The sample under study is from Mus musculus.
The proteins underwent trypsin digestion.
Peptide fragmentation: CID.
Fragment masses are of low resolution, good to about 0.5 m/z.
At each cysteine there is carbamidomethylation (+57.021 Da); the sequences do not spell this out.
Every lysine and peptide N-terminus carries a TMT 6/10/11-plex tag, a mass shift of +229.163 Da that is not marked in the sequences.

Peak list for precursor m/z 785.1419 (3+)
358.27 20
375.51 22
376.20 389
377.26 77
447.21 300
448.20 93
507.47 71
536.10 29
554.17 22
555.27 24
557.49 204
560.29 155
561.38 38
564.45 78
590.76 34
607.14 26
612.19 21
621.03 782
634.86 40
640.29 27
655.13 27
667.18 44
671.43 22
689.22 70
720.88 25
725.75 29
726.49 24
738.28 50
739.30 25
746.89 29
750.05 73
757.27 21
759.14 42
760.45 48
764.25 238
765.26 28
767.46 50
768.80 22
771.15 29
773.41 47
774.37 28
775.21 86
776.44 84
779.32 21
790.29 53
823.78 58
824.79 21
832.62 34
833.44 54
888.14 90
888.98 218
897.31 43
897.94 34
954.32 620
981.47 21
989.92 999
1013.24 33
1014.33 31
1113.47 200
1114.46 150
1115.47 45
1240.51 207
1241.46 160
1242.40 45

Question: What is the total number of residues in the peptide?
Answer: The peptide has 18 residues.

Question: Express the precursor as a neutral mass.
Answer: That works out to 2352.404 Da: (m/z − 1.00728) × 3.

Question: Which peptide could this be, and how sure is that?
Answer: QPSITTGVNIPIITELAK
ID confidence: near certain, 99%

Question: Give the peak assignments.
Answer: y1 376.20 | y2 447.21 | y3 560.29 | y4 689.22 | y5 790.29 | y8 1113.47 | y8 2+ 557.49 | b4 655.13 | b10 1240.51 | b10 2+ 621.03 | b16 2+ 954.32 | b17 2+ 989.92 | b5-H2O 738.28 | b15-NH3 2+ or b15-H2O 2+ 888.98 | y1 isotope 377.26 | y2 isotope 448.20 | y3 isotope 561.38 | y8 isotope 1114.46 | b10 isotope 1241.46